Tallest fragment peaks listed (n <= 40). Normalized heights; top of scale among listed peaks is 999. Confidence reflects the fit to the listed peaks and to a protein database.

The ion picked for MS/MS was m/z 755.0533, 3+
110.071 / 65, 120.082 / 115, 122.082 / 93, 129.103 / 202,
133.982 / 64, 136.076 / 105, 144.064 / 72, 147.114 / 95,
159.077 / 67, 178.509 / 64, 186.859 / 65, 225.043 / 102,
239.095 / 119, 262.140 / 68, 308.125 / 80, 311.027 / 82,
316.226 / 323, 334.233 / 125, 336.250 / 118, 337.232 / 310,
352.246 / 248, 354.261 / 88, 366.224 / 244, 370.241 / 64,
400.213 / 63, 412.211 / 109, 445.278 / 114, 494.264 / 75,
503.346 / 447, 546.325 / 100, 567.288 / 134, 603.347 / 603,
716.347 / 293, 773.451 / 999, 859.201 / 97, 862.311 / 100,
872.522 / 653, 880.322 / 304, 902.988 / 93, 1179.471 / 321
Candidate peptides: {"SGETEDNFIADLVVGLGTGQIK": 0.90}
PTMs: none | Elemental formula: C98H159N25O36 | Monoisotopic mass: 2262.1380 Da | Explained intensity: 49% | Measured neutral mass: 2262.138 Da | Order taken from the database: S1-F8, I9-D11, L12-V13, G15-L16, G19-I21
Fragment ions: [(773.451, "y8"), (872.522, "y9"), (603.347, "y6"), (1179.471, "b11"), (880.322, "b8"), (129.103, "y1-H2O"), (120.082, "imm. F"), (445.278, "y4"), (862.311, "b8-H2O"), (546.325, "y5"), (147.114, "y1"), (159.077, "internal GT")]

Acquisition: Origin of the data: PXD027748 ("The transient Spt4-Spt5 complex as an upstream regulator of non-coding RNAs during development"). Sample from Paramecium tetraurelia. The sample: material: whole-cell extract; time: beginning of sexual cycle (meiosis); medium: WGP medium, then starved; extract: anti-FLAG immunoprecipitate. The digestion used trypsin. Data acquired on Q Exactive.